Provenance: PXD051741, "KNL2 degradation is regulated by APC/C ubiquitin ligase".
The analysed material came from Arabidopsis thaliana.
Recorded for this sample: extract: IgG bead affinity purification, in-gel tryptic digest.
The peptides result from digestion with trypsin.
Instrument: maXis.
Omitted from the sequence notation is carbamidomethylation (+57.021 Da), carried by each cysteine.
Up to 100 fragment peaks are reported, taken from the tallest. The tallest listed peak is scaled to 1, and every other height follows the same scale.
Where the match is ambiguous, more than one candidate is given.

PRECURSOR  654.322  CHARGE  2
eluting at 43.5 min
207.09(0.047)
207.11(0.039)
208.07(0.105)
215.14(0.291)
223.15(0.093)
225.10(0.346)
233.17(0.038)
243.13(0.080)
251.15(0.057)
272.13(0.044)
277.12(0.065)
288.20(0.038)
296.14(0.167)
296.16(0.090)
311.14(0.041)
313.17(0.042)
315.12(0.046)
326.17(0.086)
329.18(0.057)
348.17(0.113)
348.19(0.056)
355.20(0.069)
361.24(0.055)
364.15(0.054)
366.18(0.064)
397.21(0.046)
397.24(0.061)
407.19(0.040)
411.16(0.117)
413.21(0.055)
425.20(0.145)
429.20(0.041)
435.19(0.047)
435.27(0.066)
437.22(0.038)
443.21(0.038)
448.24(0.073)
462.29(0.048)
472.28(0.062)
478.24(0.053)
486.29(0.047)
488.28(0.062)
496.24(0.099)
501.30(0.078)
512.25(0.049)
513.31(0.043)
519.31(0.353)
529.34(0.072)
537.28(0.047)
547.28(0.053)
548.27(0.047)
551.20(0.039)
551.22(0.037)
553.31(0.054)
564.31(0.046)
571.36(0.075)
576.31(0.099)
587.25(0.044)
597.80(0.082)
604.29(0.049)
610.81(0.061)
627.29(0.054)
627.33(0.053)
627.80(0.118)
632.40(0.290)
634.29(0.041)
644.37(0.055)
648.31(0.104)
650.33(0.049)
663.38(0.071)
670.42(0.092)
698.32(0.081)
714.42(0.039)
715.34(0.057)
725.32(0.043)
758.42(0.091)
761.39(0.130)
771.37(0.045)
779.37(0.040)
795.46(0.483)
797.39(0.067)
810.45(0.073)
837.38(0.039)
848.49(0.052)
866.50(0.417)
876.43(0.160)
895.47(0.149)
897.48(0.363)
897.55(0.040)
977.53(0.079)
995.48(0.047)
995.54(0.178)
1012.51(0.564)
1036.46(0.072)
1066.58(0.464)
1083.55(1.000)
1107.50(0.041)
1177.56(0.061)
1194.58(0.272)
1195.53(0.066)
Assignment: SHAN(+0.98)SFVEFLR
Assignment confidence: 99%
Modified residues: deamidation on N4; Share of listed intensity explained: 28%; Bonds covered: 9 of 10; Neutral mass: 1306.629 Da; Order not fixed by the main ion series: L10-R11
Peak assignments:
- 207.09: b2-H2O
- 225.10: b2
- 288.20: y2
- 296.14: b3
- 411.16: b4
- 435.27: y3
- 547.28: y4-NH3
- 564.31: y4
- 610.81: y10^2
- 663.38: y5
- 810.45: y6
- 897.48: y7
- 995.48: y8-NH3
- 1012.51: y8
- 1083.55: y9